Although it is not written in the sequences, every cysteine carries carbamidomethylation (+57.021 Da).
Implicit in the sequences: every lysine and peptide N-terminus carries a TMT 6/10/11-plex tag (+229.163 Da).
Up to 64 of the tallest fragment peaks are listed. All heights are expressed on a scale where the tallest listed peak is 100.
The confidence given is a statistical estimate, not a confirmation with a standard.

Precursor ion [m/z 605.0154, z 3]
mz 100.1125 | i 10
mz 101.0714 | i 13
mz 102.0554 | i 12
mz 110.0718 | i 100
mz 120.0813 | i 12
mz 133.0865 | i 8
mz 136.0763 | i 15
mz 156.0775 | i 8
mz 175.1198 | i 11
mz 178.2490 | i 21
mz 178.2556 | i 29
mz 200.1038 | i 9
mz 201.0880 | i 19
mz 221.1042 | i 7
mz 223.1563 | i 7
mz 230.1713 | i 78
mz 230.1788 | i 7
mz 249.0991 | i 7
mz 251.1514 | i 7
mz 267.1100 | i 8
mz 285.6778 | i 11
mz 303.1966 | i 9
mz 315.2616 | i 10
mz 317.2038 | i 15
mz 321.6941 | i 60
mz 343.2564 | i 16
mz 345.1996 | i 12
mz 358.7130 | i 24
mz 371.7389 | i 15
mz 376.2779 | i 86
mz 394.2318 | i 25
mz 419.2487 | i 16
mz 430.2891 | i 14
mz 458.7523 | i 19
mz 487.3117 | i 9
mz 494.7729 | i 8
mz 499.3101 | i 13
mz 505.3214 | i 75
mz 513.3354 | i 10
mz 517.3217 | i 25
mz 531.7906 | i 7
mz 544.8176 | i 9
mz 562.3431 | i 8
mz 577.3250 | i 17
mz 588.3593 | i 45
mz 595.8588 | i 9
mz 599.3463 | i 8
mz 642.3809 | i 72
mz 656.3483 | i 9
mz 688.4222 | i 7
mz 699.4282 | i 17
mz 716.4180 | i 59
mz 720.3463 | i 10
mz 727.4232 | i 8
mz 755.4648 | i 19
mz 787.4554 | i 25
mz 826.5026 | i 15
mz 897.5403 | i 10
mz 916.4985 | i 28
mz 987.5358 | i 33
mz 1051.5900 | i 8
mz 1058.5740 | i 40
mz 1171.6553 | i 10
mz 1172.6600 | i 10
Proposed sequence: SISAQAQ[Deamidated]AALHEK (99%)
Monoisotopic mass: 1812.0147 Da; Error: +5.3 ppm; Source protein: Binding-protein-dependent transport systems inner membrane component (Dhaf_3020, B8FZY2); Protein's organism: Desulfitobacterium hafniense; Order not fixed by the main ion series: none
Fragment matches: {"101.0714": "Q immonium", "102.0554": "E immonium", "110.0718": "H immonium", "200.1038": "internal-AQ", "201.0880": "internal-AQ[Deamidated]", "223.1563": "internal-LH-CO", "230.1713": "cleaved tag", "249.0991": "internal-HE-H2O", "251.1514": "internal-LH", "267.1100": "internal-HE", "317.2038": "b1", "321.6941": "y3²⁺", "376.2779": "y1", "430.2891": "b2", "487.3117": "y2-H2O", "499.3101": "b3-H2O", "505.3214": "y2", "517.3217": "b3", "588.3593": "b4", "642.3809": "y3", "688.4222": "a5", "716.4180": "b5", "755.4648": "y4", "787.4554": "b6", "826.5026": "y5", "897.5403": "y6", "916.4985": "b7", "987.5358": "b8", "1058.5740": "b9", "1171.6553": "b10", "1172.6600": "b10 M+1"}

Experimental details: The biological material was derived from Desulfitobacterium hafniense DCB-2. Experimental condition: strain: DCB-2; material: cells; extract: OFF-Gel peptide fraction; fraction: 05. Protease used: trypsin. The measurements used Orbitrap Fusion Lumos as the mass spectrometer and HCD for fragmentation.